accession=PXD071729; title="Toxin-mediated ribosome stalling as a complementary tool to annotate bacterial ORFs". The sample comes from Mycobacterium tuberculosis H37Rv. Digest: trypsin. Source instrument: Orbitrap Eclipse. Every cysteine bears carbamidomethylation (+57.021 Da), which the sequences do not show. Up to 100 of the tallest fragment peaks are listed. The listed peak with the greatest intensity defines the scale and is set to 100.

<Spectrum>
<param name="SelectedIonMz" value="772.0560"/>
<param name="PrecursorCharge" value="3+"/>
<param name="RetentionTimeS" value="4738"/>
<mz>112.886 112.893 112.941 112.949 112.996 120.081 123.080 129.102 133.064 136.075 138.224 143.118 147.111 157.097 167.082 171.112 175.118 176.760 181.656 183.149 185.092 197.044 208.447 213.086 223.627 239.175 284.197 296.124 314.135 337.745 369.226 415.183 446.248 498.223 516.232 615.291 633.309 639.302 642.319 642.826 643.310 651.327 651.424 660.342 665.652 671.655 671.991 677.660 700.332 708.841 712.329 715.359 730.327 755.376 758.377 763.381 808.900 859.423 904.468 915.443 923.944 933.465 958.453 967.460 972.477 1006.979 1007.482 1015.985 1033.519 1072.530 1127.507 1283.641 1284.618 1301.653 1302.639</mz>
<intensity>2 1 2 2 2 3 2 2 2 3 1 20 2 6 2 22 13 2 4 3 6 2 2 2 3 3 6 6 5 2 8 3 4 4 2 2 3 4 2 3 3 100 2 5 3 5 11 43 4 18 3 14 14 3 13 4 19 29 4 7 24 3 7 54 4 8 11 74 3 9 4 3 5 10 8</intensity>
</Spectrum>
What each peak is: a2 at 143.12, int(PS-CO) at 157.10, int(PS-H2O) at 167.08, b2 at 171.11, y1 at 175.12, int(PS) at 185.09, int(DP) at 213.09, y3++ at 223.63, b3 at 284.20, int(PSE-H2O) at 296.12, int(PSE) at 314.14, int(PSET) at 415.18, y3 at 446.25, int(PSETT) at 516.23, y11-H2O++ at 642.32, y11-H2O++ M+1 at 642.83, y5-NH3 at 643.31, y11++ at 651.33, y5 at 660.34, y18+++ at 677.66, y12-NH3++ at 700.33, y12++ at 708.84, y19+++ at 715.36, y13++ at 758.38, y14++ at 808.90, y15++ at 859.42, y16++ at 923.94, y8-NH3 at 958.45, y17++ at 967.46, y18-H2O++ at 1006.98, y18-NH3++ at 1007.48, y18++ at 1015.99, y19++ at 1072.53, y11-H2O at 1283.64, y11-NH3 at 1284.62, y11 at 1301.65
Leading candidate: AVLPSETTVDPTQLSDVDRDR [0.99]
PTMs: none
Molecular formula: C96H160N28O38
Intensity explained: 80%
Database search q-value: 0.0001